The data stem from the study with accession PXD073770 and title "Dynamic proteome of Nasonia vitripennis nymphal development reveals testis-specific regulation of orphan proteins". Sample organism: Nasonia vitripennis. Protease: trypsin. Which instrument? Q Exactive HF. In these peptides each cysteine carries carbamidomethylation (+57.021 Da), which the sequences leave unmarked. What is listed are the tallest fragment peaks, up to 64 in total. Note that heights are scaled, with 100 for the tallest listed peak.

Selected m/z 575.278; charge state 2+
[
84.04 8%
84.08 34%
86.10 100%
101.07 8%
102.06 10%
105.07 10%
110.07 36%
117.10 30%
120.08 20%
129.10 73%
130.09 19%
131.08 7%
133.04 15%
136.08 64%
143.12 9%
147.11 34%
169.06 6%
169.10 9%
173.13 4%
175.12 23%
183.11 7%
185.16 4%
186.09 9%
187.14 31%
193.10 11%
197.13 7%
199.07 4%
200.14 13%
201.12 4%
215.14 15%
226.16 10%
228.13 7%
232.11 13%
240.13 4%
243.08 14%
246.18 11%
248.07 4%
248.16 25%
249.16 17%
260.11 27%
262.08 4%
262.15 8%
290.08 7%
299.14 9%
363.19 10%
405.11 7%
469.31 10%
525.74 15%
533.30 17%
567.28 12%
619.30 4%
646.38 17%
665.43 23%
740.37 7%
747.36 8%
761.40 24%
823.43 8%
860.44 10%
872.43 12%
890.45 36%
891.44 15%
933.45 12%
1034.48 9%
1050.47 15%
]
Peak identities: y1 +K at 147.11; y2 +T at 248.16; y3 +D at 363.19; y5 +GL at 533.30; y6 +L at 646.38; y7 +D at 761.40; y8 +E at 890.45; y9 +C at 1050.47; y9++ at 525.74; b2 +VC at 260.11; y1-H2O at 129.10; y1-NH3 at 130.09; y8-H2O at 872.43; a2 at 232.11; internal-CED at 405.11; imm E-H2O at 84.04; imm K-NH3 at 84.08; imm L/I at 86.10; imm E at 102.06; imm C(cam) at 133.04
Peptide candidates:
1. VCEDLGLDTK	99%
Chemical formula: C47H80N12O19S
Calculated mass: 1148.5383 Da
From protein: Pyridoxal phosphate homeostasis protein (A0A7M7LMP5)
Position in protein: 203-212
Organism: Nasonia vitripennis
Order not fixed by the main ion series: G6-L7